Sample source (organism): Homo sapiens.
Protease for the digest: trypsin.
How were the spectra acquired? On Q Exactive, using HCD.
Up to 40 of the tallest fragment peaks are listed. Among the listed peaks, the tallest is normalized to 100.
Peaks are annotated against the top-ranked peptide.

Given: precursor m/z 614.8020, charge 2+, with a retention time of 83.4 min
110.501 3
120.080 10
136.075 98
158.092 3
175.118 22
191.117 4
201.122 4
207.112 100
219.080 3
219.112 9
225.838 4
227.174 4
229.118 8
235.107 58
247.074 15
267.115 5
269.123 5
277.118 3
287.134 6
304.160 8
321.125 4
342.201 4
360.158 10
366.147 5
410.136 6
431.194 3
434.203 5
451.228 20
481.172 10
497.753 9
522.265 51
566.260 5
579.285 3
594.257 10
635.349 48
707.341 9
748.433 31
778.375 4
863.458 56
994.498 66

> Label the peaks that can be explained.
* 120.080 = imm. F
* 136.075 = imm. Y
* 158.092 = y1-17
* 175.118 = y1
* 191.117 = internal AF-28
* 201.122 = internal DL-28
* 207.112 = a2
* 219.080 = internal MD-28
* 219.112 = internal AF
* 227.174 = internal LL
* 229.118 = internal DL
* 235.107 = b2
* 247.074 = internal MD
* 277.118 = internal FE
* 287.134 = y2-17
* 304.160 = y2
* 342.201 = internal DLL
* 360.158 = internal MDL
* 366.147 = b3
* 410.136 = internal YMD
* 434.203 = y3-17
* 451.228 = y3
* 481.172 = b4
* 497.753 = y8(2+)
* 522.265 = y4
* 566.260 = a5
* 579.285 = y9(2+)
* 594.257 = b5
* 635.349 = y5
* 707.341 = b6
* 748.433 = y6
* 778.375 = b7
* 863.458 = y7
* 994.498 = y8

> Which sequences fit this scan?
- AYMDLLAFER | 99%

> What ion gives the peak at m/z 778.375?
The ion at m/z 778.375 is b7, corresponding to the first 7 residues (AYMDLLA), charge 1+.

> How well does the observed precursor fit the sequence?
Referenced to the computed m/z of 614.8052, the error is -5.2 ppm.

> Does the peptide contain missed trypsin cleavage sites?
No, none.

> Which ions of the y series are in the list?
y1, y2, y3, y4, y5, y6, y7, y8 and y9.